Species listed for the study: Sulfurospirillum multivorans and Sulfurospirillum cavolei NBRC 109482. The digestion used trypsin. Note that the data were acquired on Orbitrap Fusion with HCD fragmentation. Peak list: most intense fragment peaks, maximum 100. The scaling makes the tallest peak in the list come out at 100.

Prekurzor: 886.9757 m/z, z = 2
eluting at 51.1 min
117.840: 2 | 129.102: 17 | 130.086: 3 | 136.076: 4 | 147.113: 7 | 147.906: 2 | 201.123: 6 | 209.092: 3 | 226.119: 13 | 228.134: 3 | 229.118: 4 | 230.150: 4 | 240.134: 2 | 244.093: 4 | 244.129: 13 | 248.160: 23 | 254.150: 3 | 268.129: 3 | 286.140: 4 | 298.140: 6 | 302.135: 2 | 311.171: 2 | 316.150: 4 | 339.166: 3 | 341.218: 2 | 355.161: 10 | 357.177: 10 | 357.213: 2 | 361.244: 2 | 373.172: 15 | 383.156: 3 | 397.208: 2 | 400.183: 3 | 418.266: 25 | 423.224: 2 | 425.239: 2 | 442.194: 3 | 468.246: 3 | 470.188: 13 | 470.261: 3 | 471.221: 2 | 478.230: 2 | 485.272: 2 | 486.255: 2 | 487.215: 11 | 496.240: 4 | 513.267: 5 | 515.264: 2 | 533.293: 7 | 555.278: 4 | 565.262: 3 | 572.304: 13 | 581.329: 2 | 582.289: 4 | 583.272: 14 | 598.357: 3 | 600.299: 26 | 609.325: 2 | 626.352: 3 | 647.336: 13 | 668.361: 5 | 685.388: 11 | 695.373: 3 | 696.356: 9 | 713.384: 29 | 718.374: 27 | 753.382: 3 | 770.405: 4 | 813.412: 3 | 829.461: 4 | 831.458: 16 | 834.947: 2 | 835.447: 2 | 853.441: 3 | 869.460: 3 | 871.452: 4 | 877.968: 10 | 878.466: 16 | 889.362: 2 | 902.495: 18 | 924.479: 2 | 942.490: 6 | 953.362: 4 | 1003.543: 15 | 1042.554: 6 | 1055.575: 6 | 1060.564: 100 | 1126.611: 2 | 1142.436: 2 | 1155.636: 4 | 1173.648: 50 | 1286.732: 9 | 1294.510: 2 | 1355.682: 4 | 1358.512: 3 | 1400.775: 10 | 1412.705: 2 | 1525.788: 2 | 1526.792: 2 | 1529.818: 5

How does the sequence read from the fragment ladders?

The neutral mass is 1771.937 Da for the 2+ precursor at m/z 886.9757.

y series read C-terminus first; origin at water plus a proton (19.018):
y1 147.113: +128.095 = K
y2 248.160: +101.047 = T
y3 361.244: +113.084 = L/I
y4 418.266: +57.022 = G
y5 533.293: +115.027 = D
y6 647.336: +114.043 = N
y7 718.374: +71.038 = A
y8 831.458: +113.084 = L/I
y9 902.495: +71.037 = A
y10 1003.543: +101.048 = T
y11 1060.564: +57.021 = G
y12 1173.648: +113.084 = L/I
y13 1286.732: +113.084 = L/I
y14 1400.775: +114.043 = N
y15 1529.818: +129.043 = E
Final y -> MH+: 243.13 = a gap consistent with D + K, or R + S

Reading the b ions from the N-terminus, with a proton (1.007) as the start:
b2 244.129: +243.122 = a gap consistent with D + K, or R + S
b3 373.172: +129.043 = E
b4 487.215: +114.043 = N
b5 600.299: +113.084 = L/I
b6 713.384: +113.085 = L/I
b7 770.405: +57.021 = G
b8 871.452: +101.047 = T
b9 942.490: +71.038 = A
b10 1055.575: +113.085 = L/I
b11 1126.611: +71.036 = A
b13 1355.682: +229.071 = a gap consistent with D + N
b14 1412.705: +57.023 = G
b15 1525.788: +113.083 = L/I
Subtract the last b ion from the whole peptide (MH+, less water): 229.15 = a gap consistent with K + T

Reading, N- to C-terminus: <243.122>ENLLGTALANDGLTK (unresolved stretches are given as masses). Each L may be isoleucine.

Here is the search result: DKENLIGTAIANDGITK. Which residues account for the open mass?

DK weighs 243.122, for the gap of 243.122.
Peptide mass: 1771.932 Da (calculated).

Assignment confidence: 99%
Annotation: 147.113 y1 +K | 248.160 y2 +T | 361.244 y3 +I | 418.266 y4 +G | 533.293 y5 +D | 647.336 y6 +N | 718.374 y7 +A | 831.458 y8 +I | 902.495 y9 +A | 1003.543 y10 +T | 1060.564 y11 +G | 1173.648 y12 +I | 1286.732 y13 +L | 1400.775 y14 +N | 1529.818 y15 +E | 829.461 y16²⁺ +K | 244.129 b2 +DK | 373.172 b3 +E | 487.215 b4 +N | 600.299 b5 +L | 713.384 b6 +I | 770.405 b7 +G | 871.452 b8 +T | 942.490 b9 +A | 1055.575 b10 +I | 1126.611 b11 +A | 1355.682 b13 +ND | 1412.705 b14 +G | 1525.788 b15 +I | 129.102 y1-H2O | 130.086 y1-NH3 | 230.150 y2-H2O | 1042.554 y11-H2O | 1155.636 y12-H2O | 226.119 b2-H2O | 355.161 b3-H2O | 470.188 b4-NH3 | 582.289 b5-H2O | 583.272 b5-NH3 | 695.373 b6-H2O | 696.356 b6-NH3 | 753.382 b7-NH3 | 853.441 b8-H2O | 924.479 b9-H2O | 572.304 a5 | 685.388 a6 | 877.968 parent-H2O²⁺ | 878.466 parent-NH3²⁺ | 228.134 internal-NL | 244.093 internal-EN | 286.140 internal-DGI | 339.166 internal-ENL-H2O | 341.218 internal-NLI | 357.177 internal-ENL | 357.213 internal-TAIA | 400.183 internal-NDGI | 470.261 internal-ENLI | 485.272 internal-KENL | 1526.792 b15 isotope